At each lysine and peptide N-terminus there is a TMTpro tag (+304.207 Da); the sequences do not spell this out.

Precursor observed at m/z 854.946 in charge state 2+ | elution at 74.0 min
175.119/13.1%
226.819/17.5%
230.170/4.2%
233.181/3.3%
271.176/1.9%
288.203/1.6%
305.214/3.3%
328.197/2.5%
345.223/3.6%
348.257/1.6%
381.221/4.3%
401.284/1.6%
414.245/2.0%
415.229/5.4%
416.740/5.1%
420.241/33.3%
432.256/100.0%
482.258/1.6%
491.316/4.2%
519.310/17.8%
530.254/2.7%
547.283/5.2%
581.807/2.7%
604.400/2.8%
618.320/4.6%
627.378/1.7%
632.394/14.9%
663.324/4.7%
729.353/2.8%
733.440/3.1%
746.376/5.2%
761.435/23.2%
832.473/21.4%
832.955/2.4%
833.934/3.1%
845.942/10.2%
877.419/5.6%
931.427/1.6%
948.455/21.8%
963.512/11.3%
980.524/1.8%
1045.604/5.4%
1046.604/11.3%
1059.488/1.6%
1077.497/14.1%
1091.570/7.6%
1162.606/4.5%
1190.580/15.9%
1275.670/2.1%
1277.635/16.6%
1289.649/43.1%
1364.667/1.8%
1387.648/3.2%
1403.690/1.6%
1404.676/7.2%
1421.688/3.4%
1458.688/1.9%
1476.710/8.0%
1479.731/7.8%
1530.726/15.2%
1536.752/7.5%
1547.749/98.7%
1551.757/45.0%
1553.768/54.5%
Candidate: DVLEAMQADSGIR
Estimated probability: 0.99
Monoisotopic mass: 1707.8786 Da | Precursor neutral mass: 1707.877 Da
Explained peaks: y1 +R at 175.119, y2 +I at 288.203, y3 +G at 345.223, y4 +S at 432.256, y5 +D at 547.283, y6 +A at 618.320, y7 +Q at 746.376, y8 +M at 877.419, y9 +A at 948.455, y10 +E at 1077.497, y11 +L at 1190.580, y12 +V at 1289.649, b1 +D at 420.241, b2 +V at 519.310, b3 +L at 632.394, b4 +E at 761.435, b5 +A at 832.473, b6 +M at 963.512, b7 +Q at 1091.570, b8 +A at 1162.606, b9 +D at 1277.635, b10 +S at 1364.667, b11 +G at 1421.688, y2-NH3 at 271.176, y3-NH3 at 328.197, y4-H2O at 414.245, y4-NH3 at 415.229, y5-NH3 at 530.254, y7-NH3 at 729.353, y9-NH3 at 931.427, y10-H2O at 1059.488, b11-H2O at 1403.690, a2 at 491.316, a3 at 604.400, a4 at 733.440, precursor-H2O++ at 845.942, intact tag at 305.214

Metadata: Digestion protease: trypsin. MS used: Orbitrap Fusion Lumos.